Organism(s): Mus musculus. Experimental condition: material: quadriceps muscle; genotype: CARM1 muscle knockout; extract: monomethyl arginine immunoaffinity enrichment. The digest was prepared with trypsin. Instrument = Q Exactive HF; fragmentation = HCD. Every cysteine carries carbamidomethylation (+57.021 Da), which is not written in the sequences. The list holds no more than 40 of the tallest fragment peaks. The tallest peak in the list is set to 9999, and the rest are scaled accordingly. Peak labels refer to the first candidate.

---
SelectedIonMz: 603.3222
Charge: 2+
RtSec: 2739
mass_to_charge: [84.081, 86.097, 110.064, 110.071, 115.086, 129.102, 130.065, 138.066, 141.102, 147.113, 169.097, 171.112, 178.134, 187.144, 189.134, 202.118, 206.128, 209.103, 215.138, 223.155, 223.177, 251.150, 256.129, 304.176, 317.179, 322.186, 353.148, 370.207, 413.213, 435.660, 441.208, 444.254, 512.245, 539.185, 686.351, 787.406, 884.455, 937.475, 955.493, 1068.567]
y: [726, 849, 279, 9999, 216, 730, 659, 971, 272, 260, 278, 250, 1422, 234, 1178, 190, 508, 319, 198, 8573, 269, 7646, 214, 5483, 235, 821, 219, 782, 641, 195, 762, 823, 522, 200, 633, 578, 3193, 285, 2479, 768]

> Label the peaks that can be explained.
110.071  H immonium
223.155  a2
251.150  b2
304.176  b3-H2O
884.455  y9
955.493  y10
189.134  y1
86.097  L/I immonium
444.254  y4
322.186  b3
1068.567  y11
441.208  int. PTGNA
686.351  y7
787.406  y8
937.475  y10-H2O
169.097  int. AP
141.102  int. AP-CO
256.129  int. PTG

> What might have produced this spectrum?
HLAPTGNAPASR[Methyl] [0.90]

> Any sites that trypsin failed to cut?
No missed sites.